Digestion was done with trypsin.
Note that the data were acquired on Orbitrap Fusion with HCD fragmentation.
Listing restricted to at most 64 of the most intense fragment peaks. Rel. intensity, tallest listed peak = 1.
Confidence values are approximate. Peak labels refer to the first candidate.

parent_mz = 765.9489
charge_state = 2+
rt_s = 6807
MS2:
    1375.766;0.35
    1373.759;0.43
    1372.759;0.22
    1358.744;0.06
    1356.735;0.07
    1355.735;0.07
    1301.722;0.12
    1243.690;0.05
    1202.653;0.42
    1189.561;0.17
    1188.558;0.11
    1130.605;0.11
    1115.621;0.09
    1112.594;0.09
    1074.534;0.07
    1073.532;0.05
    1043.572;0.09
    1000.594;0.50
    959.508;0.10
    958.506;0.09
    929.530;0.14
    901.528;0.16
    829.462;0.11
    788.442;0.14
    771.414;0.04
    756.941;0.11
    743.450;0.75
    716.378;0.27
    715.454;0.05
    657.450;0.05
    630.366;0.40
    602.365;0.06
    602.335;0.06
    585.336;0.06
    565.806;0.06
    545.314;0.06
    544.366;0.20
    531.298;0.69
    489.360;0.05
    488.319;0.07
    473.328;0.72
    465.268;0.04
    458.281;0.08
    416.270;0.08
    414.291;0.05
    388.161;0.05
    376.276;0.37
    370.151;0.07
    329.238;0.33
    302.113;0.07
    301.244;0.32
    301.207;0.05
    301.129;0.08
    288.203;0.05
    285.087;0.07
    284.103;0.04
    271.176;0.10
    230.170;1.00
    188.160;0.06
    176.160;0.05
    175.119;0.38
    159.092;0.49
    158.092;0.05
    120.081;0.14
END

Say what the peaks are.
175.119 y(1) +R; 288.203 y(2) +I; 488.319 y(4) +SL; 602.365 y(5) +N; 788.442 y(6) +W; 901.528 y(7) +I; 1000.594 y(8) +V; 1115.621 y(9) +D; 1202.653 y(10) +S; 329.238 b(1) +(+229.16)-V; 416.270 b(2) +S; 531.298 b(3) +D; 630.366 b(4) +V; 743.450 b(5) +I; 929.530 b(6) +W; 1043.572 b(7) +N; 1130.605 b(8) +S; 1243.690 b(9) +L; 158.092 y(1)-NH3; 271.176 y(2)-NH3; 585.336 y(5)-NH3; 771.414 y(6)-NH3; 1112.594 b(8)-H2O; 301.244 a(1); 715.454 a(5); 756.941 precursor-H2O 2+; 301.129 internal-WN; 370.151 internal-WNS-H2O; 388.161 internal-WNS; 159.092 Imm-W; 230.170 tag ion

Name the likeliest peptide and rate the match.
(+229.16)-VSDVIWNSLIR, very strong, 99%